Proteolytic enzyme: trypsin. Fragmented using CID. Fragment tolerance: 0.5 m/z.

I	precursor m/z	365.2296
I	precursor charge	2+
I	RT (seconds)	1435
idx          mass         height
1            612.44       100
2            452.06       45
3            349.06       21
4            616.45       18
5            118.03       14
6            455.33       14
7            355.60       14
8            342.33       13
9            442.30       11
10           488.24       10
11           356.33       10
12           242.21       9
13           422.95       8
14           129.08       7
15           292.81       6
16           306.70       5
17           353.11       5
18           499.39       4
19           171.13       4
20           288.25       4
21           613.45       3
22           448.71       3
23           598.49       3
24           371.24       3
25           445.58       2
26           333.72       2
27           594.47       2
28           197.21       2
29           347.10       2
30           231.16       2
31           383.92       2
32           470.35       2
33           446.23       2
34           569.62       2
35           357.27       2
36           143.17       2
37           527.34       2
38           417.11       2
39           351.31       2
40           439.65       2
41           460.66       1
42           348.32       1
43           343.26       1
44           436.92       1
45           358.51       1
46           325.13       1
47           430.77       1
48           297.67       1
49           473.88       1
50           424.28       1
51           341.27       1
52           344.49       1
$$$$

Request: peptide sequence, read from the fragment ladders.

The precursor at m/z 365.2296, charge 2+, has a neutral mass of 728.445 Da.

y-ion ladder, read starting at the C-terminus, from H2O plus a proton (19.018):
y1 118.03: +99.01 = V
y2 231.16: +113.13 = L/I
y3 288.25: +57.09 = G
y5 488.24: +199.99 = a gap consistent with A + E, or C + P, or L/I + S, or T + V
y6 616.45: +128.21 = K/Q
How far from the last y ion to MH+? 113.00 = L/I

b fragments, read from the N-terminus, starting with one proton (1.007):
b2 242.21: +241.20 = a gap consistent with K/Q + L/I
b3 371.24: +129.03 = E
b4 442.30: +71.06 = A
b5 499.39: +57.09 = G
b6 612.44: +113.05 = L/I
Delta (MH+ - H2O - last b): 99.00 = V

Matched peptide: LKEAGLV. Calculated mass: 728.443 Da. The masses do not tell L from I or K from Q, so that choice is not read from the ladders.

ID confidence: strong, 95%
Fragment matches: 118.03 y(1) | 231.16 y(2) | 288.25 y(3) | 488.24 y(5) | 616.45 y(6) | 242.21 b(2) | 371.24 b(3) | 442.30 b(4) | 499.39 b(5) | 612.44 b(6) | 470.35 y(5)-H2O | 594.47 b(6)-H2O | 356.33 parent-H2O^2+ | 613.45 b(6) iso1